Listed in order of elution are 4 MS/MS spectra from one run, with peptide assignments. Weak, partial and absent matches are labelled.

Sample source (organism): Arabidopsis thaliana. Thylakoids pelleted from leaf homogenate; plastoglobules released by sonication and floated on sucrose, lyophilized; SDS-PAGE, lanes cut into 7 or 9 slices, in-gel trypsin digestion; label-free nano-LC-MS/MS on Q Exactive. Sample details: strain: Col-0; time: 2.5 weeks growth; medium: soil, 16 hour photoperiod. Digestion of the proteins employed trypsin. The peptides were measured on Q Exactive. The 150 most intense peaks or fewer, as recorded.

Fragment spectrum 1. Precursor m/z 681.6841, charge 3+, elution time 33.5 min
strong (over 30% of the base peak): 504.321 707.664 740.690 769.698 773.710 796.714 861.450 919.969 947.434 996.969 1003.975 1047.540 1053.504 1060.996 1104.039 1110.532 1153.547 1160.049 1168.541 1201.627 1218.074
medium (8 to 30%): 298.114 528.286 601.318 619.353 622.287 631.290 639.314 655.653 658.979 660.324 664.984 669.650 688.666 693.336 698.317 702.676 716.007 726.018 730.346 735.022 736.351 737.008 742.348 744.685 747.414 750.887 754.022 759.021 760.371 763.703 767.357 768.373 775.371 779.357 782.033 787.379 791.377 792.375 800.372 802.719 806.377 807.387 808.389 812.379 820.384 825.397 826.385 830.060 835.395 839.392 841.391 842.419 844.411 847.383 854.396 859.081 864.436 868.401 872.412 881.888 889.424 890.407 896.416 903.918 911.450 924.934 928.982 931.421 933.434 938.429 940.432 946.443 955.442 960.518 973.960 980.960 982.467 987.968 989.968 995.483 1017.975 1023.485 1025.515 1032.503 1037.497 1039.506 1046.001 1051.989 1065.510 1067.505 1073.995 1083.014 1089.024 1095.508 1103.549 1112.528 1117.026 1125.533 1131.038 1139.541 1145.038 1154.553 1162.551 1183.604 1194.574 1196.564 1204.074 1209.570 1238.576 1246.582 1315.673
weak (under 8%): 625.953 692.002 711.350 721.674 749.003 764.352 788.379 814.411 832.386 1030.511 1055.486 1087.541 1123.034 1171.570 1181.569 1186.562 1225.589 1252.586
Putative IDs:
1. WQDIK[Carbamidomethyl]NPGSVNQDPIFK (more likely than not)
Annotated peaks: 504.321 y4+, 601.318 y11++, 619.353 y5+, 711.350 b5-NH3+, 747.414 y6+, 825.397 b6-NH3+, 842.419 b6+, 861.450 y7+, 919.969 y16-H2O++, 928.982 y16++, 960.518 y8+, 1065.510 b9-H2O+, 1087.541 y10-NH3+, 1201.627 y11+, 1315.673 y12+

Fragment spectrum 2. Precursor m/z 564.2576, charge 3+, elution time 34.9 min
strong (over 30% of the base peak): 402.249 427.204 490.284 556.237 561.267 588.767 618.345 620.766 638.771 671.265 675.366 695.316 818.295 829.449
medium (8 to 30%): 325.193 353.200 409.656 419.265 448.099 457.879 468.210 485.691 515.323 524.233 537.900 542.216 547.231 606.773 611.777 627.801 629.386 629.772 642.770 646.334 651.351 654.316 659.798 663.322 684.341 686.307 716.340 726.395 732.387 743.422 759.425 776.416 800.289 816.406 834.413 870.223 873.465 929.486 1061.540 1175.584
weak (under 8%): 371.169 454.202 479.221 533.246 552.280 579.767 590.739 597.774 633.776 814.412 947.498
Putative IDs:
1. EQIFEM[Oxidation]PTGGAAIMR + an aluminium ion in place of three protons (+23.958 Da) (site open) (highly likely)
Annotated peaks: 490.284 y4+, 542.216 b4+, 618.345 y6+, 671.265 b5+, 675.366 y7+, 776.416 y8+, 800.289 b6-H2O+, 818.295 b6+, 873.465 y9+

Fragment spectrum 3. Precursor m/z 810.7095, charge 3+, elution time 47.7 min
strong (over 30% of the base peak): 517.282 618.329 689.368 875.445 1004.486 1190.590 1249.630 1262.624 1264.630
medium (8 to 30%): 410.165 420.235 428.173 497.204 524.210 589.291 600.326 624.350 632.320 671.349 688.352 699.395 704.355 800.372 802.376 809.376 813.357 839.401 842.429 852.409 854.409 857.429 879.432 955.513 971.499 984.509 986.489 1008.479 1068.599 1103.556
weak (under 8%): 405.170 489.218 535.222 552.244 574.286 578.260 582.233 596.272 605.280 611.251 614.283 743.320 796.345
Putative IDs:
1. W[Trp->Kynurenin]VDFFNPDSQSVEWATPWSK (highly likely)
Annotated peaks: 405.170 b3+, 517.282 y4+, 552.244 b4+, 600.326 y5-H2O+, 614.283 PDSQSV internal, 618.329 y5+, 671.349 y6-H2O+, 689.368 y6+, 796.345 b6-NH3+, 800.372 y14-H2O++, 813.357 b6+, 857.429 y7-H2O+, 875.445 y7+, 986.489 y8-H2O+, 1004.486 y8+, 1103.556 y9+, 1190.590 y10+

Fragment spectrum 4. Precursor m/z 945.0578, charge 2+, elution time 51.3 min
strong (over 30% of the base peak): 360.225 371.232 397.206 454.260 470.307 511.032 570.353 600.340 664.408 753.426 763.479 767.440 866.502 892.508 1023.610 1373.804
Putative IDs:
1. IVTGVPDAIPVIGSPLVEL (about even)
Annotated peaks: 371.232 b4+, 470.307 b5+, 570.353 y5+, 753.426 b8+, 866.502 b9+, 1023.610 y10+